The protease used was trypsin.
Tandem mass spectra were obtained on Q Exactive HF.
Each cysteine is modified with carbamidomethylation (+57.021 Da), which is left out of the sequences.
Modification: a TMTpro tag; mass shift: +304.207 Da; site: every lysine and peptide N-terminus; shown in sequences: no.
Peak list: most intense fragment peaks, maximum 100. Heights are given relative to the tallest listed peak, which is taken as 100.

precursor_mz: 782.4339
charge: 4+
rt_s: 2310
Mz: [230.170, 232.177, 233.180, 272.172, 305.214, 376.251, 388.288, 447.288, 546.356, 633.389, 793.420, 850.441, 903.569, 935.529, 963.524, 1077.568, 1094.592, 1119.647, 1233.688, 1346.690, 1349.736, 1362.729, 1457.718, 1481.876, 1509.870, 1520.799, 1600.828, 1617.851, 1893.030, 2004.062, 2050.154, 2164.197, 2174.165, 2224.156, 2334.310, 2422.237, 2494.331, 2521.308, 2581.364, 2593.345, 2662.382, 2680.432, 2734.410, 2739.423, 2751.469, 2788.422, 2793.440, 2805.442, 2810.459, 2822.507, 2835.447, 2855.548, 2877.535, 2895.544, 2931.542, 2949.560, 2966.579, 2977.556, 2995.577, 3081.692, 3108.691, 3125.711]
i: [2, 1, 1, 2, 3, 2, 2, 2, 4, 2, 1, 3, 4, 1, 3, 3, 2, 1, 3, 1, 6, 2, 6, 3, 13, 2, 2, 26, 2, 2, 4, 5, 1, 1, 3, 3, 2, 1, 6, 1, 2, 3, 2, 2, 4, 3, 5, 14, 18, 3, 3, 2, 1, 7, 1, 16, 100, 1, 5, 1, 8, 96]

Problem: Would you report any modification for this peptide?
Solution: No, there is none to report.

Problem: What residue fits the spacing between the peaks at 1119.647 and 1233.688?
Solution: A difference of 114.041 is observed; it matches asparagine (N), residue mass 114.043.

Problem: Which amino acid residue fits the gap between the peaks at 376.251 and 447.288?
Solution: The two peaks differ by 71.037; this matches alanine (A), residue mass 71.037.

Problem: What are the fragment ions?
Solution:
y2	272.17
y5	903.57
y7	1119.65
y8	1233.69
y9	1362.73
y11	1520.80
y12	1617.85
y13	2050.15
y14	2164.20
y16	2334.31
y17	2494.33
y18	2581.36
y19	2680.43
y20	2751.47
b1	376.25
b2	447.29
b3	546.36
b4	633.39
b5	793.42
b6	850.44
b7	963.52
b8	1077.57
b9	1509.87
b16	2224.16
b19	2855.55
y12-17	1600.83
a7	935.53
a9	1481.88
cleaved tag	305.21

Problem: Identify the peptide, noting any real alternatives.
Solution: AAVSCGLNKPGTENSEAQKPR
Est. probability: 99%
Alternative assignments: none in contention

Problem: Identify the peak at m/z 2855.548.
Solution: That's b19 at m/z 2855.548, in other words the first 19 residues (AAVSCGLNKPGTENSEAQK), charge 1+.

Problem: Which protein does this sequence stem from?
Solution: Phosphoinositide phospholipase C (Plcl2, F1M324), residues 1092 to 1112.

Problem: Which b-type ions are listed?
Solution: b1, b2, b3, b4, b5, b6, b7, b8, b9, b16 and b19.